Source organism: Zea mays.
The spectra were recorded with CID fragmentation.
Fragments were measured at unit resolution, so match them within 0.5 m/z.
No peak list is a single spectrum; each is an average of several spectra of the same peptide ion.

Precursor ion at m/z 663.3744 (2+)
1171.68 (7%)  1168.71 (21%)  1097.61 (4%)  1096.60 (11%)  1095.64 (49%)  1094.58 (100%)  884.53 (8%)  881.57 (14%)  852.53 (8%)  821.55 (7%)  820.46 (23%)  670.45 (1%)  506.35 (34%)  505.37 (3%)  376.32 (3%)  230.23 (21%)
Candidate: (+229.16)-YLFAGVVDGR, probability 0.60
Annotated peaks:
- 1094.58: b8
- 1095.64: b8 M+1
- 506.35: b2
- 820.46: y8
- 852.53: a6
- 821.55: y8 M+1